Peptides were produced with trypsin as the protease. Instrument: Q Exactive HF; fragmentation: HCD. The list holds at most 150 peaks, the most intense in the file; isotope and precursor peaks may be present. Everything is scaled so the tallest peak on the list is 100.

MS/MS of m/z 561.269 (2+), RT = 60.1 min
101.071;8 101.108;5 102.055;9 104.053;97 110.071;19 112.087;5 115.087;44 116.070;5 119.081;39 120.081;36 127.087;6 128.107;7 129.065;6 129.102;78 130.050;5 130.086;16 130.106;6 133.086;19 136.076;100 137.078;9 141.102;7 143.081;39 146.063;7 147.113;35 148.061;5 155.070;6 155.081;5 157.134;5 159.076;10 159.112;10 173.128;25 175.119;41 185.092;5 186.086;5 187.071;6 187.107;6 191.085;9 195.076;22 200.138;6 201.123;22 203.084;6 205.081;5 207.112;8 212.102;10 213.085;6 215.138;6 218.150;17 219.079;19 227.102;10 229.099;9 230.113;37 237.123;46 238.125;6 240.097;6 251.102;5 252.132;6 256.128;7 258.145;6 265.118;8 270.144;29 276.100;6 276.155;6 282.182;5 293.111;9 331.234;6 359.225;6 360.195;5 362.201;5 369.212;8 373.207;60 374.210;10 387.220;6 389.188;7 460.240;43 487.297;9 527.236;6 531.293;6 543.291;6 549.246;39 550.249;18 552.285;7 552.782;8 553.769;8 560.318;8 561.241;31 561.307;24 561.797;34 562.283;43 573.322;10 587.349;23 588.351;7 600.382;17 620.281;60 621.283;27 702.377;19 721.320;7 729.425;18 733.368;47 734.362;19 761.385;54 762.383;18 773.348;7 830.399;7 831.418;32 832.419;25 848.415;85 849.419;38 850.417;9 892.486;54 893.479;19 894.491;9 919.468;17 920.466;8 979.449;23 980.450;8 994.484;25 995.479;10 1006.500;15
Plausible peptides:
- AAMSGMLSPEK (confidence 0.99)
Explained intensity: 33%
Stretches of unproven order: G5-M6
Peak annotations: y1+ at 147.113, y2+ at 276.155, y3+ at 373.207, y4+ at 460.240, y5+ at 573.322, y7+ at 761.385, y8+ at 848.415, y9+ at 979.449, b2+ at 143.081, y1-H2O+ at 129.102, y1-NH3+ at 130.086, y2-H2O+ at 258.145, y8-H2O+ at 830.399, a2+ at 115.087, int(MSG) at 276.100, int(SGML) at 389.188, imm. K at 101.108, imm. E at 102.055, imm. M at 104.053, y1-H2O+ isotope at 130.106, y3+ isotope at 374.210, y7+ isotope at 762.383, y8+ isotope at 849.419, y8+ 2nd isotope at 850.417, y9+ isotope at 980.450
Looks chimeric with: TQYELIAQR (2+), giving y1+ at 175.119, b2+ at 230.113, y4+ at 487.297, y5+ at 600.382, y6+ at 729.425, y7+ at 892.486